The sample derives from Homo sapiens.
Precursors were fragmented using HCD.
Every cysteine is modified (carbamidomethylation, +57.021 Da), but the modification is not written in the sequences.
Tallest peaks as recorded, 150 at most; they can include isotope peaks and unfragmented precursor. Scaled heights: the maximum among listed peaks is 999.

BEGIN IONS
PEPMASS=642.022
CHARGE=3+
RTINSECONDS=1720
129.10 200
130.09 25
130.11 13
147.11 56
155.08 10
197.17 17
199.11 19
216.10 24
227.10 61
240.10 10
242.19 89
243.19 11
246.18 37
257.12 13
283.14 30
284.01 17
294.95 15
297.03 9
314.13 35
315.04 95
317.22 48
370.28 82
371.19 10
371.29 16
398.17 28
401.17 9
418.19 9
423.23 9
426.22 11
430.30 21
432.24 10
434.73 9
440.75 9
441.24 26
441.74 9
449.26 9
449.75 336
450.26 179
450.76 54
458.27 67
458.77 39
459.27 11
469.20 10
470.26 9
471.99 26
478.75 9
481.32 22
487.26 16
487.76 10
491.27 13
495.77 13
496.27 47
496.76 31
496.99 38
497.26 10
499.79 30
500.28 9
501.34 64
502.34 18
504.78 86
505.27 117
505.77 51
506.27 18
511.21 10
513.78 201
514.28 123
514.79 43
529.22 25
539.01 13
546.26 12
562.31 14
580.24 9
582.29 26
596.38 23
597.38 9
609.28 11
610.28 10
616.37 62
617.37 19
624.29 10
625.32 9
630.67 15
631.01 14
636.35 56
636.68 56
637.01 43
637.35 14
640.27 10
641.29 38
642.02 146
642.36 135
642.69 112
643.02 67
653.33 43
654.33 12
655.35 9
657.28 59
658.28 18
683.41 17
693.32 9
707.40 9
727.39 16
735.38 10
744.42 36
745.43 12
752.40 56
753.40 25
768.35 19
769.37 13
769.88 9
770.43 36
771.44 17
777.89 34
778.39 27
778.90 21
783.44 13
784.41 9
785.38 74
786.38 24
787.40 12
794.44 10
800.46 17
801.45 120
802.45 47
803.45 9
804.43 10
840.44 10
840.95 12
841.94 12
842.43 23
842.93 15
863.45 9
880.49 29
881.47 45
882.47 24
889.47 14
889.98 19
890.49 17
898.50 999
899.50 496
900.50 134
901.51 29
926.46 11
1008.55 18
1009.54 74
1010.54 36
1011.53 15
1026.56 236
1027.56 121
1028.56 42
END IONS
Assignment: KLKPESSQQPGQDALAVK [0.99]
Modifications: none; Intensity explained: 77%; Protein match: E3 SUMO-protein ligase ZBED1 (ZBED1, O96006); Position in protein: 96-113; Species: Homo sapiens; Precursor neutral mass: 1923.044 Da; Residues the ladder does not order: K1-L2, P4-E5, S7-Q8
Peak identities: 147.11 y1, 246.18 y2, 317.22 y3, 430.30 y4, 501.34 y5, 616.37 y6, 744.42 y7, 801.45 y8, 777.89 y15++, 242.19 b2, 370.28 b3, 596.38 b5, 683.41 b6, 898.50 b8, 449.75 b8++, 1026.56 b9, 513.78 b9++, 562.31 b10++, 804.43 b15++, 889.47 b17++, 129.10 y1-H2O, 130.09 y1-NH3, 727.39 y7-NH3, 783.44 y8-H2O, 784.41 y8-NH3, 889.98 y17-NH3++, 880.49 b8-H2O, 881.47 b8-NH3, 440.75 b8-H2O++, 441.24 b8-NH3++, 1008.55 b9-H2O, 1009.54 b9-NH3, 504.78 b9-H2O++, 505.27 b9-NH3++, 636.35 prec-NH3+++, 642.02 prec+++, 155.08 int(PG), 199.11 int(PE-CO), 216.10 int(SQ), 227.10 int(PE), 257.12 int(QQ), 283.14 int(QPG), 314.13 int(PES), 371.19 int(DALA), 398.17 int(PGQD), 401.17 int(PESS), 469.20 int(PGQDA), 529.22 int(PESSQ), 582.29 int(PGQDAL), 657.28 int(PESSQQ), 130.11 y1-H2O 13C, 243.19 b2 13C, 371.29 b3 13C, 441.74 b8-NH3++ 13C, 450.26 b8++ 13C, 450.76 b8++ 13C2, 502.34 y5 13C, 505.77 b9-NH3++ 13C, 506.27 b9-NH3++ 13C2, 514.28 b9++ 13C, 514.79 b9++ 13C2, 617.37 y6 13C, 636.68 prec-NH3+++ 13C, 637.01 prec-NH3+++ 13C2, 637.35 prec-NH3+++ 13C3, 658.28 int(PESSQQ) 13C, 745.43 y7 13C, 778.39 y15++ 13C, 778.90 y15++ 13C2, 802.45 y8 13C, 803.45 y8 13C2, 882.47 b8-NH3 13C, 890.49 y17-NH3++ 13C, 899.50 b8 13C, 900.50 b8 13C2, 901.51 b8 13C3, 1010.54 b9-NH3 13C, 1027.56 b9 13C, 1028.56 b9 13C2